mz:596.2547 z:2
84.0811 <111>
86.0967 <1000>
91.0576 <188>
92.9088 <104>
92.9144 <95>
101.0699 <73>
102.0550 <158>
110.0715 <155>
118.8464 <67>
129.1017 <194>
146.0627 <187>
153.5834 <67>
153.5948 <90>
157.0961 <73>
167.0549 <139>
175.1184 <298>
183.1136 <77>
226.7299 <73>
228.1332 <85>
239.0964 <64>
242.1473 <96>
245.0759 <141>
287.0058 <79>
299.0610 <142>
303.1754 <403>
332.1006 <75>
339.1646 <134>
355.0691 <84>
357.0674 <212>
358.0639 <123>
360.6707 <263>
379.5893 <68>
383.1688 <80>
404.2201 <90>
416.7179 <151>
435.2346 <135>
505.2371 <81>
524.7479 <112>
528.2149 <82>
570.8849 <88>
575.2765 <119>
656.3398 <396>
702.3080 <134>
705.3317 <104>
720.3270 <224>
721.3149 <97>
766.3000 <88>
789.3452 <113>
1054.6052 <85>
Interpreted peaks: 86.0967 imm. L/I, 101.0699 imm. Q, 175.1184 y1, 303.1754 y2, 339.1646 b3, 505.2371 y4, 702.3080 y6-CH4SO, 789.3452 y7-CH4SO
ID: [Gln->pyro-Glu]-QNLSNM[Oxidation]SDQR
Reliability: firm, 99%
PTMs: cyclisation to pyroglutamate on the N-terminus and oxidation on M6
Error: -3.1 ppm
Share of listed intensity explained: 31%
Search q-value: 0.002
Protein match: Uncharacterized protein (NITMOv2_3924, A0A0K2GHH2)
Location: 76-85
Order not shown by the fragments: Q1-L3, S4-M6, S7-D8

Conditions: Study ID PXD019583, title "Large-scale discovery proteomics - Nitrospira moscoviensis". Sample from Nitrospira moscoviensis. Sample details: run type: fraction series; strain: M-1; genome: NZ_CP011801.1; material: cells; medium: NOB mineral salts medium with nitrite; setting: membrane bioreactor, steady state; extract: soluble protein fraction, high pH reversed-phase fractionated; fraction: high pH fraction 2. Proteins were subjected to digestion with trypsin. The instrument used was Q Exactive.